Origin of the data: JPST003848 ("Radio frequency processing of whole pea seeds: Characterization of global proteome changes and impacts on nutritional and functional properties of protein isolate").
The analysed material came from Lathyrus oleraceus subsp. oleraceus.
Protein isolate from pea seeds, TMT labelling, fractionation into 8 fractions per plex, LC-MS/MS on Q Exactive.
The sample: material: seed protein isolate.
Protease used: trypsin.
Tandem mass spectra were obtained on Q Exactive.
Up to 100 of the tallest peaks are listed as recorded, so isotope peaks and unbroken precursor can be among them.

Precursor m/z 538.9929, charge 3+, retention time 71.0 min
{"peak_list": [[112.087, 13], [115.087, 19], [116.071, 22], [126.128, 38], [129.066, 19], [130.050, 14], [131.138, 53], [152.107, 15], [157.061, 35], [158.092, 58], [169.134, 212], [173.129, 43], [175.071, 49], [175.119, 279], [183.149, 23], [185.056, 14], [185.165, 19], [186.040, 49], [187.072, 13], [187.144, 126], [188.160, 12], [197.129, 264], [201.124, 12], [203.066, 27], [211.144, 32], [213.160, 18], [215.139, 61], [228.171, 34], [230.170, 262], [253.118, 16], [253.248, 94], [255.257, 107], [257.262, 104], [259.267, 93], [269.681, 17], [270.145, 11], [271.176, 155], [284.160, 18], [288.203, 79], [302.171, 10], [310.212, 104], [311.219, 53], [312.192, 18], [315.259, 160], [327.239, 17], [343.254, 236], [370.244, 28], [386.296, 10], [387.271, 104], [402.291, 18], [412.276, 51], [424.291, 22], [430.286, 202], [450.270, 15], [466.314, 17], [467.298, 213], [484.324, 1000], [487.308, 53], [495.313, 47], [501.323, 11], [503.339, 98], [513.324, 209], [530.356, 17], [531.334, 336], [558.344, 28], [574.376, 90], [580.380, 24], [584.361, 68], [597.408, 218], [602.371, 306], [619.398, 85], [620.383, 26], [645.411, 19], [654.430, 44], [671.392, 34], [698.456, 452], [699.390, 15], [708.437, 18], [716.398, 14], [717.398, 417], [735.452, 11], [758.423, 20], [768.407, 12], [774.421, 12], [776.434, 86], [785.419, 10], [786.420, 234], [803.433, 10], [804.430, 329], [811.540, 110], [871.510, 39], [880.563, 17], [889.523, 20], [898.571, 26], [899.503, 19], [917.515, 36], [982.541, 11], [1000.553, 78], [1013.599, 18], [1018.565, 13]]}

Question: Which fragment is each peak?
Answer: 484.32 -> y4, 698.46 -> y6, 717.40 -> b5, 531.33 -> b3, 804.43 -> b6, 602.37 -> b4, 175.12 -> y1, 197.13 -> internal-PV, 230.17 -> cleaved tag, 343.25 -> b1, 786.42 -> b6-H2O, 597.41 -> y5, 467.30 -> y4-NH3, 169.13 -> internal-PV-CO, 513.32 -> b3-H2O, 430.29 -> b2, 315.26 -> a1, 271.18 -> y2-NH3, 187.14 -> internal-LT-CO, 811.54 -> y7, 387.27 -> y3, 310.21 -> internal-LPV, 503.34 -> a3, 574.38 -> a4, 776.43 -> a6, 288.20 -> y2, 1000.55 -> b8-H2O, 584.36 -> b4-H2O, 215.14 -> internal-LT, 158.09 -> y1-NH3, 131.14 -> tag reporter, 412.28 -> b2-H2O, 175.07 -> internal-N[+0.9840]S-CO, 173.13 -> internal-SL-CO, 126.13 -> tag reporter, 917.52 -> b7, 211.14 -> internal-LP, 370.24 -> y3-NH3, 203.07 -> internal-N[+0.9840]S, 898.57 -> y8, 580.38 -> y5-NH3, 183.15 -> internal-LP-CO, 889.52 -> a7, 899.50 -> b7-H2O, 185.17 -> internal-VL-CO, 284.16 -> internal-SLT-H2O, 1013.60 -> y9, 402.29 -> a2, 213.16 -> internal-VL, 312.19 -> internal-TLP, 880.56 -> y8-H2O, 466.31 -> y4-H2O, 699.39 -> b5-H2O, 185.06 -> internal-N[+0.9840]S-H2O, 187.07 -> internal-AN[+0.9840], 112.09 -> immonium R-NH3, 1018.57 -> b8, 201.12 -> internal-SL, 302.17 -> internal-SLT

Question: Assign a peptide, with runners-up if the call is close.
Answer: [+229.1629]-ISTAN[+0.9840]SLTLPVLR (99%)

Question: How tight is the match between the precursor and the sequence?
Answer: +0.8 ppm, based on a calculated m/z of 538.9924.

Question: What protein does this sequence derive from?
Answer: Legumin J (LEGJ, P05692, Pisum sativum), residues 353 to 365; the same sequence is also encoded elsewhere (other genes: 1).

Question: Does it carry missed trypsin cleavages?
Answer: None were missed.

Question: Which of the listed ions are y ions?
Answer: y1, y2, y3, y4, y5, y6, y7, y8 and y9.